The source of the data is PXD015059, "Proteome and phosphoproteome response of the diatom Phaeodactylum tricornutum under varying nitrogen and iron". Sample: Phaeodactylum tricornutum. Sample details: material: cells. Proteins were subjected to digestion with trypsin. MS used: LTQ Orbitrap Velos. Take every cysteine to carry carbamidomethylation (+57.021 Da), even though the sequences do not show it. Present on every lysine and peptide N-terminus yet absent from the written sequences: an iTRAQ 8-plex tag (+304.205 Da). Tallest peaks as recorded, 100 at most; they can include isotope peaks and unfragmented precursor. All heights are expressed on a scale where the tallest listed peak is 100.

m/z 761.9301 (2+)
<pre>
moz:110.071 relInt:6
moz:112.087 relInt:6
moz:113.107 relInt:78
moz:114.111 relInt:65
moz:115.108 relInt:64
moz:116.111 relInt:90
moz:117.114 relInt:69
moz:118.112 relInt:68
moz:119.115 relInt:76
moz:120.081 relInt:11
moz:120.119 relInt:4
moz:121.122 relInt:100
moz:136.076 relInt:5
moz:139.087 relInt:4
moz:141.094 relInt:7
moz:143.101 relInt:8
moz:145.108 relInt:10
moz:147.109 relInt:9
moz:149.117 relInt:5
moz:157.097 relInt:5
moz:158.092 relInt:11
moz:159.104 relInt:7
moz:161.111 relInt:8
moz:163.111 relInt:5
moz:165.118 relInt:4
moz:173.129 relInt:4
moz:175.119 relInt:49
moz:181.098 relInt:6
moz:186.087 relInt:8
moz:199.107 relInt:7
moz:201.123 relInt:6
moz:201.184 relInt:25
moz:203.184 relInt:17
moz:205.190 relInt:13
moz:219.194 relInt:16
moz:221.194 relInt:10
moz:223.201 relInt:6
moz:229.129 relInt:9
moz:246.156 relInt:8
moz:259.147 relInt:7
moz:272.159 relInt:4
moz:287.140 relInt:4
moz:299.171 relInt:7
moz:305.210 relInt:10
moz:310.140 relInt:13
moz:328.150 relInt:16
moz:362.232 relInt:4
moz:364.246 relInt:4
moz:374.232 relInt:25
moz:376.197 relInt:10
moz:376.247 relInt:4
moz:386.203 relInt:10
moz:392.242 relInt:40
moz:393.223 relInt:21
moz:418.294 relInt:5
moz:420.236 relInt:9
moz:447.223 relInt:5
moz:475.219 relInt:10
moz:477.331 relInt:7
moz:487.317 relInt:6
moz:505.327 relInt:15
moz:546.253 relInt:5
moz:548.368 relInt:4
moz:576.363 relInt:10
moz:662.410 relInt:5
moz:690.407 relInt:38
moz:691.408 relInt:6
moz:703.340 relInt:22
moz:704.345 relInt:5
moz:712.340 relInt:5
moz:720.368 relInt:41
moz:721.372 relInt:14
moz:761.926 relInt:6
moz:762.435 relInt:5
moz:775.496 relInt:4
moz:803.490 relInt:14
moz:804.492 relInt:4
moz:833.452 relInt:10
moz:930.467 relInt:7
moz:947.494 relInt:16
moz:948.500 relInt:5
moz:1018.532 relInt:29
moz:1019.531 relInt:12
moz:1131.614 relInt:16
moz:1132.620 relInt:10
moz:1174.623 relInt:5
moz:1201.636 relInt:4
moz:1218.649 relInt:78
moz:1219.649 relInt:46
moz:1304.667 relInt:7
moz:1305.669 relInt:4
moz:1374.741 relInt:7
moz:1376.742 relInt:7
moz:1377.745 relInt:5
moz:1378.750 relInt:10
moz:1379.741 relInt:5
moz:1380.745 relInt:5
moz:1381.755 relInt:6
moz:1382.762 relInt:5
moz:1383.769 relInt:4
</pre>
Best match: SIANIPTEFAR
ID confidence: confident
Modifications: only the fixed ones | Molecular formula: C61[13C]7H111N18[15N]O20 | Mass error: -0.1 ppm | Explained intensity: 71% | Bonds covered: 8 of 10 | Protein match: DUF711 family protein (PTTT1_LOCUS3182, A0A8J9X104) | Protein's organism: Phaeodactylum tricornutum | Observed mass: 1521.846 Da
Identified fragments: 175.119 y1, 246.156 y2, 393.223 y3, 720.368 y6, 833.452 y7, 947.494 y8, 1018.532 y9, 1131.614 y10, 392.242 b1, 505.327 b2, 576.363 b3, 690.407 b4, 803.490 b5, 158.092 y1-NH3, 229.129 y2-NH3, 376.197 y3-NH3, 703.340 y6-NH3, 930.467 y8-NH3, 487.317 b2-H2O, 364.246 a1, 477.331 a2, 548.368 a3, 662.410 a4, 775.496 a5, 761.926 precursor++, 181.098 int PT-H2O, 186.087 int AN, 199.107 int PT, 299.171 int IAN, 310.140 int PTE-H2O, 328.150 int PTE, 475.219 int PTEF, 546.253 int PTEFA, 112.087 imm(R-NH3), 305.210 tag ion, 113.107 reporter, 114.111 reporter, 115.108 reporter, 116.111 reporter, 117.114 reporter, 118.112 reporter, 119.115 reporter, 120.119 reporter, 121.122 reporter, 691.408 b4 isotope, 704.345 y6-NH3 isotope, 721.372 y6 isotope, 804.492 b5 isotope, 948.500 y8 isotope, 1019.531 y9 isotope, 1132.620 y10 isotope